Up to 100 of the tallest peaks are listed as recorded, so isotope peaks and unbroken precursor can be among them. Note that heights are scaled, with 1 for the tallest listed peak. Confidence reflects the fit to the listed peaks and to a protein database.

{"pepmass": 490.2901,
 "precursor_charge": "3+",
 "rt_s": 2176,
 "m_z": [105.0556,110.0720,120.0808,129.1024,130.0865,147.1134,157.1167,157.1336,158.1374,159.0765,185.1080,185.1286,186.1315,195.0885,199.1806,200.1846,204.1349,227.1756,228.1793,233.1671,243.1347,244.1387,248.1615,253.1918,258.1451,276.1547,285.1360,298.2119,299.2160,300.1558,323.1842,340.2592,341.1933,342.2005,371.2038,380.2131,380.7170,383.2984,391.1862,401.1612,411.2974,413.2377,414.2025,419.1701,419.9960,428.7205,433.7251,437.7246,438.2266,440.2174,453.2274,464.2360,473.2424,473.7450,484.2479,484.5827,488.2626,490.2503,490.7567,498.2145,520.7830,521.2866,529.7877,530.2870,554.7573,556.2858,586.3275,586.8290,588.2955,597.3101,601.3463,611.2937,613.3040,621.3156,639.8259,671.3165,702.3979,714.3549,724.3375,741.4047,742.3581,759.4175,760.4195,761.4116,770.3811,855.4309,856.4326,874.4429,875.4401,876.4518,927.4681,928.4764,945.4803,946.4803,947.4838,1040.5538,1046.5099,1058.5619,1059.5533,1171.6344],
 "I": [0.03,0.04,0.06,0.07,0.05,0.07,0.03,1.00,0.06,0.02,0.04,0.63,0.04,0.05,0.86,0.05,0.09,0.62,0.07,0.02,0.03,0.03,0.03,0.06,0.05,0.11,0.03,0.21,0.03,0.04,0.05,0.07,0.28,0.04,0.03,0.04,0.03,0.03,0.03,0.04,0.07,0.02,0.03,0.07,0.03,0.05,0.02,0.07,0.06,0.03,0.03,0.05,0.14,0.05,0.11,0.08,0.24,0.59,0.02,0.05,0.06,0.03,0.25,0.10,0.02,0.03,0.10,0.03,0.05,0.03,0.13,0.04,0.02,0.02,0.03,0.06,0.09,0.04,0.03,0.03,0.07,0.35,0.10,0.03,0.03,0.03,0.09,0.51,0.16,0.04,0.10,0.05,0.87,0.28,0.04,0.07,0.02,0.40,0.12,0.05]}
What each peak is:
* 110.0720 = imm H
* 120.0808 = imm F
* 129.1024 = y1-H2O
* 130.0865 = y1-NH3
* 147.1134 = y1
* 157.1336 = a2
* 158.1374 = a2 iso1
* 159.0765 = int(GT)
* 185.1286 = b2
* 186.1315 = b2 iso1
* 195.0885 = int(HG)
* 199.1806 = int(LI-CO)
* 200.1846 = int(LI-CO) iso1
* 204.1349 = y2
* 227.1756 = int(LI)
* 228.1793 = int(LI) iso1
* 285.1360 = int(FH)
* 298.2119 = b3
* 299.2160 = b3 iso1
* 300.1558 = int(LAD)
* 323.1842 = y3-H2O
* 340.2592 = int(LIL)
* 341.1933 = y3
* 371.2038 = y7-H2O++
* 380.2131 = y7++
* 380.7170 = y7++ iso1
* 411.2974 = b4
* 413.2377 = int(LLAD)
* 428.7205 = y8-H2O++
* 437.7246 = y8++
* 438.2266 = y8++ iso1
* 464.2360 = y9-H2O++
* 473.2424 = y9++
* 473.7450 = y9++ iso1
* 488.2626 = y4
* 520.7830 = y10-H2O++
* 521.2866 = y10-H2O++ iso1
* 529.7877 = y10++
* 530.2870 = y10++ iso1
* 586.3275 = y11++
* 586.8290 = y11++ iso1
* 601.3463 = y5
* 702.3979 = y6
* 741.4047 = y7-H2O
* 759.4175 = y7
* 760.4195 = y7 iso1
* 856.4326 = y8-H2O
* 874.4429 = y8
* 875.4401 = y8 iso1
* 927.4681 = y9-H2O
* 928.4764 = y9-H2O iso1
* 945.4803 = y9
* 946.4803 = y9 iso1
* 947.4838 = y9 iso2
* 1040.5538 = y10-H2O
* 1058.5619 = y10
* 1171.6344 = y11
Likeliest peptide: ALILLADGTIFHGK
Probability correct: 99%
Theoretical neutral mass: 1467.8449 Da | Mass error: +2.4 ppm | Share of listed intensity explained: 80% | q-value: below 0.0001 | Protein's organism: Cellulophaga lytica | Neutral mass: 1467.848 Da | Order not fixed by the main ion series: A1-L2

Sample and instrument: Species listed for the study: Cellulophaga lytica and Pseudosulfitobacter pseudonitzschiae. Sample details: material: cells from agar colonies; medium: RMAR agar (1.2% agar). Digestion of the proteins employed trypsin. Mass spectrometer: Orbitrap Exploris 480. Fragmentation method: HCD.